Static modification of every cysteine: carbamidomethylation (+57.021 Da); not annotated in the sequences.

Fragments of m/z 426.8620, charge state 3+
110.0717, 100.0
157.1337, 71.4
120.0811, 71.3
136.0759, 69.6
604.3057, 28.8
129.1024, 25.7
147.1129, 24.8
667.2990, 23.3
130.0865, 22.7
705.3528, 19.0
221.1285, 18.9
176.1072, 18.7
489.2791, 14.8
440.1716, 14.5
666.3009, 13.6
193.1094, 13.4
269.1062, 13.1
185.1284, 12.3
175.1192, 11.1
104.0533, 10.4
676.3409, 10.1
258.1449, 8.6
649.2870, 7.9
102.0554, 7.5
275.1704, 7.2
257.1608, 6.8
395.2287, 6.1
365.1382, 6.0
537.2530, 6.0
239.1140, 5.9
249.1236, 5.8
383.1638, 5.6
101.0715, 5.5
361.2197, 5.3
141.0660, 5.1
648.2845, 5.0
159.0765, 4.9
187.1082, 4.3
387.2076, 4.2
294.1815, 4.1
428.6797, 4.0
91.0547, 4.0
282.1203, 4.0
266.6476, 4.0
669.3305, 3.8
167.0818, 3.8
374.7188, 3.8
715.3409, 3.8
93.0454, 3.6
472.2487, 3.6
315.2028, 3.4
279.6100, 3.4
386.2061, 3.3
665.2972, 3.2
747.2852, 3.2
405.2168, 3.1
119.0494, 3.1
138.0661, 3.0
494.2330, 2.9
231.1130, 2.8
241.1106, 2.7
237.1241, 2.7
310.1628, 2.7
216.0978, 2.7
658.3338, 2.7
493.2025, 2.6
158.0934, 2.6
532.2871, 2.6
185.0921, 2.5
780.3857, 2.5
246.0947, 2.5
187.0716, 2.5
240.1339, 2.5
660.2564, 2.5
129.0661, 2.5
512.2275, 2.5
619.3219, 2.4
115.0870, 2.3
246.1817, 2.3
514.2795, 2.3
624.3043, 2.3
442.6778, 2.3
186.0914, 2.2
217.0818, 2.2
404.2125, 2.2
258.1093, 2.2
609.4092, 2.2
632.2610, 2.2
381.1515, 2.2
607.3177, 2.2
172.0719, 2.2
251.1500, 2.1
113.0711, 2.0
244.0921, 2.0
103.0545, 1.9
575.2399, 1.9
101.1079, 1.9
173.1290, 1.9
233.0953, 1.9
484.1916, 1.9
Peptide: HMNGYGSHTFK [99%]
PTMs: none; Precursor mass error: +2.4 ppm; Share of listed intensity explained: 52%; Bonds covered: 8 of 10; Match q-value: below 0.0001; Observed mass: 1277.564 Da; Order taken from the database: H1-M2, N3-G4
Fragment matches: {"imm(K)": 101.11, "imm(M)": 104.05, "imm(H)": 110.07, "imm(F)": 120.08, "y1-H2O+": 129.10, "y1-NH3+": 130.09, "imm(Y)": 136.08, "y1+": 147.11, "internal NG": 172.07, "internal TF-CO": 221.13, "internal TF-H2O": 231.11, "internal HT": 239.11, "a2+": 241.11, "internal TF": 249.12, "y4++": 266.65, "b2+": 269.11, "internal GSH": 282.12, "y2+": 294.18, "y5++": 310.16, "b3-H2O+": 365.14, "y3+": 395.23, "b4+": 440.17, "b8++": 442.68, "b9-H2O++": 484.19, "b9++": 493.20, "y4-H2O+": 514.28, "y4+": 532.29, "y5+": 619.32, "a6+": 632.26, "y6-H2O+": 658.33, "b6+": 660.26, "y6+": 676.34, "b7+": 747.29}
Probably co-isolated: NEHLIVK (2+, m/z 426.75): b2+ 244.09, y2+ 246.18, b3+ 381.15, b4+ 494.23, b5+ 607.32, y5+ 609.41

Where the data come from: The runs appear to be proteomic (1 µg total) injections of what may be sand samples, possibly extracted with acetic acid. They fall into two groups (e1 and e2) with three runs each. enzyme=trypsin. Precursors were fragmented using HCD.